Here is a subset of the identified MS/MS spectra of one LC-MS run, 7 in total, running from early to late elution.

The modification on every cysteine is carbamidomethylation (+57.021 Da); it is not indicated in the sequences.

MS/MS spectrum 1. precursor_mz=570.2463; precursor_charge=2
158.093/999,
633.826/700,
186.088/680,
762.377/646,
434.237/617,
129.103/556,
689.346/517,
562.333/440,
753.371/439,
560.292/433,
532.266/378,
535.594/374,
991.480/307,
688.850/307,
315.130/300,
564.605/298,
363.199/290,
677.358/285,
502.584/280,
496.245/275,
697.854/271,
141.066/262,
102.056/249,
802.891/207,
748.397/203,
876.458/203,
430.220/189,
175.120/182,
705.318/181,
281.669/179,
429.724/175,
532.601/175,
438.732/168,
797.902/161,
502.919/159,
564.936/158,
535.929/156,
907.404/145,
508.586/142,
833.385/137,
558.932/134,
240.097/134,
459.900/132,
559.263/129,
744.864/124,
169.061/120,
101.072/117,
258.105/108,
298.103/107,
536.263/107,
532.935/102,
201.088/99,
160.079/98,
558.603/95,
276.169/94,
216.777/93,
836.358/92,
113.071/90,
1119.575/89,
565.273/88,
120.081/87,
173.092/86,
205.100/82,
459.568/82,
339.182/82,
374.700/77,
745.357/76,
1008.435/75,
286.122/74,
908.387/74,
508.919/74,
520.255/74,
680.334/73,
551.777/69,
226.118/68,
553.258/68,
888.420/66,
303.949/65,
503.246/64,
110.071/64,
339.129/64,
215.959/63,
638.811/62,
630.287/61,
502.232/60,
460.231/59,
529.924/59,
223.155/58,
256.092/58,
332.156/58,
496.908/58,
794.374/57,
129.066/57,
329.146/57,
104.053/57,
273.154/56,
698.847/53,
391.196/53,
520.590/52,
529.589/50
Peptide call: MTAMANEESR - 90%
Formula: C43H74N14O18S2
Explained intensity: 13%
Observed mass: 1138.478 Da
Residues the ladder does not order: A5-E7, E8-S9
Matched peaks: 102.056 immonium E, 104.053 immonium M, 158.093 y_1-NH3, 175.120 y_1, 205.100 a_2, 286.122 b_3-H2O, 391.196 y_3, 502.232 y_4-H2O, 705.318 y_6, 836.358 y_7, 907.404 y_8, 1008.435 y_9

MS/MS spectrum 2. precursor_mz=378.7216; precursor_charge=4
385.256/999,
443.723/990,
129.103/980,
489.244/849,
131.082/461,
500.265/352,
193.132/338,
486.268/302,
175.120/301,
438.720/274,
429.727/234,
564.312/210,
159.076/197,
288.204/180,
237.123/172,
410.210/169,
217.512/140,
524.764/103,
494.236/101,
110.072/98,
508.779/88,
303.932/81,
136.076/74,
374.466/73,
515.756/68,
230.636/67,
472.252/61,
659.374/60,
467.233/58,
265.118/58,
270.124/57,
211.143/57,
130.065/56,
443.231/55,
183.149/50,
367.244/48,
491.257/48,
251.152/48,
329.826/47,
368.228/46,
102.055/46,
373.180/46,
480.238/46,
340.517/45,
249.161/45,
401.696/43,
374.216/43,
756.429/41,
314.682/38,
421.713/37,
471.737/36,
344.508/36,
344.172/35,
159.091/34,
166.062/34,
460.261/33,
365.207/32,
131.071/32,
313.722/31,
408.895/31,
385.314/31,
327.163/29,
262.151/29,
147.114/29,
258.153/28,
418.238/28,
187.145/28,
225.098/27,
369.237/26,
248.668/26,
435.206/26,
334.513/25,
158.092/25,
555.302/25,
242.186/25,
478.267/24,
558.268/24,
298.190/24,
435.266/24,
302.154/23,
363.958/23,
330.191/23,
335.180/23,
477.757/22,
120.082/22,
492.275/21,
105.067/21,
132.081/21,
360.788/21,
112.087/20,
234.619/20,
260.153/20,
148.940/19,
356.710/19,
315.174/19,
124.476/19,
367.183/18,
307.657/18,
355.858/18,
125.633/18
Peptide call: RTVDREELKPIR - 99%
Formula: C64H114N22O20
Explained intensity: 39%
Observed mass: 1510.857 Da
Residues the ladder does not order: R1-T2, V3-D4
Matched peaks: 102.055 immonium E, 112.087 immonium R-NH3, 158.092 y_1-NH3, 175.120 y_1, 193.132 y_3++, 248.668 y_4-NH3++, 258.153 b_2, 288.204 y_2, 313.722 y_5++, 314.682 b_5++, 367.244 y_3-H2O, 368.228 y_3-NH3, 369.237 y_6-H2O++, 374.216 precursor-H2O++++, 374.466 precursor-NH3++++, 385.256 y_3, 408.895 b_10+++, 435.206 b_7-NH3++, 443.723 b_7++, 472.252 b_4, 491.257 b_8-H2O++, 500.265 b_8++, 564.312 b_9++

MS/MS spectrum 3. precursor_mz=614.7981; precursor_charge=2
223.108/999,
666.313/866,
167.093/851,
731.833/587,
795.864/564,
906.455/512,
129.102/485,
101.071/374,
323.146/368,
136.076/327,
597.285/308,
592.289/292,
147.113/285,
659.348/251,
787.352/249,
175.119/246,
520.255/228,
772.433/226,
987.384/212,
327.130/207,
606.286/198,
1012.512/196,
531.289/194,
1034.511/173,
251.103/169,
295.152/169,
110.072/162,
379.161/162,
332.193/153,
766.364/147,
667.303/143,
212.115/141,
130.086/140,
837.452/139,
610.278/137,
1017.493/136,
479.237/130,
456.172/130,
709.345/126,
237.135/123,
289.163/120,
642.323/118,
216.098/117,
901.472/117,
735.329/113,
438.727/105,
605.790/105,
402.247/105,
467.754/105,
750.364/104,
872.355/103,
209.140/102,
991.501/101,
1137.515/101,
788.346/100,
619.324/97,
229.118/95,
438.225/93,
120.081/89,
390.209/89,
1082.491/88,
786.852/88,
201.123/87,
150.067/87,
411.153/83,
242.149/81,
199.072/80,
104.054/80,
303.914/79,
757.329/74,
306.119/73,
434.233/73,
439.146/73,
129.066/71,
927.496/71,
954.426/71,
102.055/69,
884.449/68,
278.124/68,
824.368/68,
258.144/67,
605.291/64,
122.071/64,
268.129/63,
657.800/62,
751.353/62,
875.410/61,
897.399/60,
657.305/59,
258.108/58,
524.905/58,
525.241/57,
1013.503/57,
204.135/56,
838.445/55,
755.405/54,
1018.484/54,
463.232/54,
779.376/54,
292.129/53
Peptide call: TNQEPQEINR - 90%
Formula: C49H81N17O20
Explained intensity: 15%
Observed mass: 1227.582 Da
Residues the ladder does not order: T1-N2, Q3-P5
Matched peaks: 101.071 immonium Q, 102.055 immonium E, 175.119 y_1, 199.072 b_2-NH3, 216.098 b_2, 289.163 y_2, 327.130 b_3-NH3, 402.247 y_3, 456.172 b_4-NH3, 531.289 y_4, 605.790 precursor-H2O++, 606.286 precursor-NH3++, 642.323 y_5-NH3, 659.348 y_5, 1013.503 y_8

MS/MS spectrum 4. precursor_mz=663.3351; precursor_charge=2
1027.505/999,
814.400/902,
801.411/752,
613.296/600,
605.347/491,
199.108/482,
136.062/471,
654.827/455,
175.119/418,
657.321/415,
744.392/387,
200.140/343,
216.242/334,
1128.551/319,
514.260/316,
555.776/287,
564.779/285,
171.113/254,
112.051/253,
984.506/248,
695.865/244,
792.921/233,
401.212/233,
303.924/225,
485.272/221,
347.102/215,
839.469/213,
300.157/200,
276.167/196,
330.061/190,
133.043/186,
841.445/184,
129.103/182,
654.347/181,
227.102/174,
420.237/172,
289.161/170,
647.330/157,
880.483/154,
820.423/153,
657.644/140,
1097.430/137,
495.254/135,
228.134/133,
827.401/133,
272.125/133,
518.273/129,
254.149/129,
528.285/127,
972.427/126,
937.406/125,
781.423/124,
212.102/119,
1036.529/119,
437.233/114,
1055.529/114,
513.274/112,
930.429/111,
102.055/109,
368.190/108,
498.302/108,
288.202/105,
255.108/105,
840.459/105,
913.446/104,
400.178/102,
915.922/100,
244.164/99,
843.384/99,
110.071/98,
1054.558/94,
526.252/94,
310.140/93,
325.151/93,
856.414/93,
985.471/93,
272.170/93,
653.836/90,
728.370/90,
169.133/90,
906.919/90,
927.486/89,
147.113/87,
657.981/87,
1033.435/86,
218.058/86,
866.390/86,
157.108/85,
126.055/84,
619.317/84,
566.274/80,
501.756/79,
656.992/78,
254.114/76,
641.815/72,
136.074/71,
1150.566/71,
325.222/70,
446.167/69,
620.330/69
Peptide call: CGEVVQEHVIR - 90%
Formula: C55H92N18O18S
Explained intensity: 11%
Observed mass: 1324.656 Da
Residues the ladder does not order: C1-G2, Q6-V9
Matched peaks: 102.055 immonium E, 110.071 immonium H, 133.043 a_1, 157.108 y_1-H2O, 175.119 y_1, 218.058 b_2, 288.202 y_2, 347.102 b_3, 446.167 b_4, 654.827 precursor-NH3++, 781.423 y_6, 880.483 y_7
Probable co-eluting peptide: TPTPEPAEVETR, charge 2, m/z 663.83; its peaks: 199.108 b_2, 276.167 y_2, 526.252 b_5, 801.411 y_7, 1027.505 y_9, 1128.551 y_10

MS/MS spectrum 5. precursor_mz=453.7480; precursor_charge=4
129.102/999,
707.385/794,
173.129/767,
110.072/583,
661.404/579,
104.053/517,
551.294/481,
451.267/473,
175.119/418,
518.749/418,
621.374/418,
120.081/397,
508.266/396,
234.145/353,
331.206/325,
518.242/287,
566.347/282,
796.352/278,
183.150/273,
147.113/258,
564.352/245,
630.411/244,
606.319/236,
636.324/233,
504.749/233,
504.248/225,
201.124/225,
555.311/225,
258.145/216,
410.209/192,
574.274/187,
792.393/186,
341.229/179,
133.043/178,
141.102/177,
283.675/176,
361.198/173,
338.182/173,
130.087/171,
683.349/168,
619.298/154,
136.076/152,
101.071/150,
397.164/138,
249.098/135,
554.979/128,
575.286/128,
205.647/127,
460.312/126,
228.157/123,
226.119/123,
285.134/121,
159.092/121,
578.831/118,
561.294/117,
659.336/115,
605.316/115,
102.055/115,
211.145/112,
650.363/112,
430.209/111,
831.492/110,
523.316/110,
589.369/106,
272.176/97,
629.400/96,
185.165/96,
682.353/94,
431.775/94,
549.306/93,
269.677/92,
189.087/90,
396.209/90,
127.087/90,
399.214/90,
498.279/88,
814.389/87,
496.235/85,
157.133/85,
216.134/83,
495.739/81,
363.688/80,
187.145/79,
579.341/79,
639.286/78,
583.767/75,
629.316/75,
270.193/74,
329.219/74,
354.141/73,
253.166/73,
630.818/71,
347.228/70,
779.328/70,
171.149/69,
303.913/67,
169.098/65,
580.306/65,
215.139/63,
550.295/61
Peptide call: MQHLEQTLNKELISK - 90%
Formula: C78H134N22O25S
Explained intensity: 21%
Observed mass: 1810.963 Da
Residues the ladder does not order: M1-H3, L4-E5, T7-L8, N9-E11
Matched peaks: 101.071 immonium Q, 102.055 immonium E, 104.053 immonium M, 110.072 immonium H, 129.102 y_1-H2O, 130.087 y_1-NH3, 147.113 y_1, 216.134 y_2-H2O, 234.145 y_2, 329.219 y_3-H2O, 347.228 y_3, 397.164 b_3, 460.312 y_4, 523.316 y_9++, 578.831 y_10-NH3++, 639.286 b_5, 831.492 y_7
Probable co-eluting peptide: SEHKLSTDHIPILYR, charge 4, m/z 453.00; its peaks: 175.119 y_1, 338.182 y_2, 354.141 b_3, 451.267 y_3, 564.352 y_4, 661.404 y_5, 682.353 b_6

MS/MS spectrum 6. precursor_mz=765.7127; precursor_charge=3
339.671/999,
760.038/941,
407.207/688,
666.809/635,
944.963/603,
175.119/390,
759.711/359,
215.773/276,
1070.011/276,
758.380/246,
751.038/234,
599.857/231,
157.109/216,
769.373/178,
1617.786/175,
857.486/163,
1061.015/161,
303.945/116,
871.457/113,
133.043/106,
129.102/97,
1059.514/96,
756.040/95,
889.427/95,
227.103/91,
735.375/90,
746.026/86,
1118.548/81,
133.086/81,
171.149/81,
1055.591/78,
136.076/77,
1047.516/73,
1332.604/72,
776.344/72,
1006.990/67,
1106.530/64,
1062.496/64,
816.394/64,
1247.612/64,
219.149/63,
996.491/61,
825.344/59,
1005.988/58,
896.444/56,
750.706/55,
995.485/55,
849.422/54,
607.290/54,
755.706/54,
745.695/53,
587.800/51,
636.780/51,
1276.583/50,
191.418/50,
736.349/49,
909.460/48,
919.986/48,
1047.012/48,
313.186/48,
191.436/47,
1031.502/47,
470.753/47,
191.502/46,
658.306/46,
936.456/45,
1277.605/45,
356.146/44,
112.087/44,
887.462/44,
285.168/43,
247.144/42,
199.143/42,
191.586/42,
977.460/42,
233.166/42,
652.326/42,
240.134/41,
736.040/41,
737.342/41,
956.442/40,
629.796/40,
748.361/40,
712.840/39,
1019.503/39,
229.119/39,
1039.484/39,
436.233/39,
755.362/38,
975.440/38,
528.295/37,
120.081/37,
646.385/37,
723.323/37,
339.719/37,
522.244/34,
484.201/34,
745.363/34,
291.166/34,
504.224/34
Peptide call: RQVSASELCTSGILDRDTMR - 99%
Formula: C91H159N31O34S2
Explained intensity: 56%
Observed mass: 2294.116 Da
Residues the ladder does not order: S4-E7, T10-G12, I13-D15
Matched peaks: 112.087 immonium R-NH3, 133.043 immonium C(cam), 157.109 y_1-H2O, 175.119 y_1, 229.119 int LD, 285.168 b_2, 339.671 y_5++, 407.207 y_3, 436.233 b_8++, 504.224 y_4-H2O, 522.244 y_4, 629.796 b_12-H2O++, 712.840 y_12++, 758.380 b_7, 759.711 precursor-H2O+++, 760.038 precursor-NH3+++, 769.373 y_13++, 776.344 y_6-NH3, 871.457 b_8, 887.462 b_16++, 889.427 y_7-NH3, 936.456 b_17-NH3++, 944.963 b_17++, 956.442 y_17++, 995.485 b_18++, 1005.988 y_18++, 1031.502 b_9, 1059.514 y_9-NH3, 1061.015 b_19++, 1070.011 y_19++, 1247.612 y_11-NH3, 1276.583 b_12, 1617.786 b_15

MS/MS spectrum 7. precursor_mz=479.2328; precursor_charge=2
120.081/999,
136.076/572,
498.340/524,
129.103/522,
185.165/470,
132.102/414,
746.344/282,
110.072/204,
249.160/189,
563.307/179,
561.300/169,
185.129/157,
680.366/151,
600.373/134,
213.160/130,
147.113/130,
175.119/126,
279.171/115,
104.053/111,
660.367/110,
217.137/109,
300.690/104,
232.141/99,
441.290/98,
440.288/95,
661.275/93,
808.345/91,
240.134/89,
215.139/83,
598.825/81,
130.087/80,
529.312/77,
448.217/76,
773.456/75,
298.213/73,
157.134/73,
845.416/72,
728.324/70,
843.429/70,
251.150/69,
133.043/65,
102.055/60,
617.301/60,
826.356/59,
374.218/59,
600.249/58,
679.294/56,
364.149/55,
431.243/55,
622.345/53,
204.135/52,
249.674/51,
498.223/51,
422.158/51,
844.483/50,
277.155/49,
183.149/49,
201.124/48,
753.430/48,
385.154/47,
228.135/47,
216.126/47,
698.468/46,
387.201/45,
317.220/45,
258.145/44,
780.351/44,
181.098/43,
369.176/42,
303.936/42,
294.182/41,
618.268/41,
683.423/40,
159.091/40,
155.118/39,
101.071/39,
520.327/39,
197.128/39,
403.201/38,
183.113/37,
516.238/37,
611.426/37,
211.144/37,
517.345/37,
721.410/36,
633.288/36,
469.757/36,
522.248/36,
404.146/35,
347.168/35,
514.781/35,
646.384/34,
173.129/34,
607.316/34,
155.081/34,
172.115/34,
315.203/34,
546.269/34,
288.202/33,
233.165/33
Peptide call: EKEEYFI - 90%
Formula: C45H64N8O15
Explained intensity: 27%
Observed mass: 956.451 Da
Residues the ladder does not order: E1-K2, E3-Y5
Matched peaks: 102.055 a_1, 120.081 immonium F, 132.102 y_1, 136.076 immonium Y, 240.134 b_2-H2O, 258.145 b_2, 279.171 y_2, 369.176 b_3-H2O, 404.146 int EEY-H2O, 422.158 int EEY, 498.223 b_4-H2O, 679.294 b_5, 808.345 b_6-H2O, 826.356 b_6

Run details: Species of origin: Mus musculus. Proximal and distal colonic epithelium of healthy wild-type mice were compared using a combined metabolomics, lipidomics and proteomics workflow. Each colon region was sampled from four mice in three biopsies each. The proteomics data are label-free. The peptides come from proteins digested with trypsin. Precursors were fragmented using HCD; instrument: Q Exactive HF-X.